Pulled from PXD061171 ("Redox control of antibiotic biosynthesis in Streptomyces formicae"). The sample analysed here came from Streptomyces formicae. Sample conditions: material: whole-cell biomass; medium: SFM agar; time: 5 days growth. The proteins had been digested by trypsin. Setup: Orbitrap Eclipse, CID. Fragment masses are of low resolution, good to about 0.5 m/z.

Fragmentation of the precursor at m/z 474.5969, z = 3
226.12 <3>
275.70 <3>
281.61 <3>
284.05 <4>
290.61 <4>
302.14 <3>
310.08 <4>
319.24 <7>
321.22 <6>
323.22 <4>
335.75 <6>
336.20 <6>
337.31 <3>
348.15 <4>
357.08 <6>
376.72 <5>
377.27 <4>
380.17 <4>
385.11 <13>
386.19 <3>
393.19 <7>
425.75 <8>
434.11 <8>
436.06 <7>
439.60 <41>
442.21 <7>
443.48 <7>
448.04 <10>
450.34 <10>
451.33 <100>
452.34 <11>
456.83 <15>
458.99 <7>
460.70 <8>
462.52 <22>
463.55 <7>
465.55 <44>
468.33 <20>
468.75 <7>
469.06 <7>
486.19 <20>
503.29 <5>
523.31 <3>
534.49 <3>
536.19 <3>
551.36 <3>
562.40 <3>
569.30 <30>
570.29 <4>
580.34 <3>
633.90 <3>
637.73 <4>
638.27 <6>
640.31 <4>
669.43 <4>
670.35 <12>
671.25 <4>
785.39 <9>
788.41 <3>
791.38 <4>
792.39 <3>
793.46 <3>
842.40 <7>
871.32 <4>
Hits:
#1 [+304.2071]-TYTDGEK[+304.2071]	high, 99%
PTMs: a TMTpro tag on the N-terminus and a TMTpro tag on K7
Formula: C50[13C]14H102N10[15N]4O21
Precursor mass error: -0.4 ppm
Intensity explained: 34%
Cleavages seen: 5 of 6
From protein: Molybdenum cofactor biosynthesis protein MoaD (KY5_3049c, A0A291Q997)
Location: 13-19
Neutral mass: 1420.769 Da
Order taken from the database: T1-Y2
Peak labels:
mz,ion
451.33,y1
569.30,b2
486.19,b6^2
670.35,b3
452.34,y1 13C
785.39,b4
842.40,b5
671.25,b3 13C
570.29,b2 13C
580.34,y2